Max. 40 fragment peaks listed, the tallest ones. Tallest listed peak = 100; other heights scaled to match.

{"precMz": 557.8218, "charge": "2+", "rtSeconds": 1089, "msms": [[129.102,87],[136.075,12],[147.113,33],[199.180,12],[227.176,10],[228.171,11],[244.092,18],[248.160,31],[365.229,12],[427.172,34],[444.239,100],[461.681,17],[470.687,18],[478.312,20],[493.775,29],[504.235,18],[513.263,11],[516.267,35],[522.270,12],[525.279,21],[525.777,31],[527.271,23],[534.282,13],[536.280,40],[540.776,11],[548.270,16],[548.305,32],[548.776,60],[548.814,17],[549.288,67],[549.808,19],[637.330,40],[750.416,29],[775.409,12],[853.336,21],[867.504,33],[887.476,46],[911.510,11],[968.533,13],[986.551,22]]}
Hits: {"KVHIGQTFGK": "99%"}
Monoisotopic mass: 1113.6295 Da; Error: -0.4 ppm; Observed mass: 1113.629 Da
Fragment matches:
| m/z | ion |
|---|---|
| 129.102 | y1-H2O |
| 147.113 | y1 |
| 228.171 | b2 |
| 365.229 | b3 |
| 444.239 | y8++ |
| 478.312 | b4 |
| 493.775 | y9++ |
| 548.814 | p-H2O++ |
| 637.330 | y6 |
| 750.416 | y7 |
| 887.476 | y8 |
| 911.510 | b8 |
| 968.533 | b9 |
| 986.551 | y9 |

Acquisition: Recorded for this sample: run type: standard. Fragmentation: HCD. These are synthetic peptides, not a digest.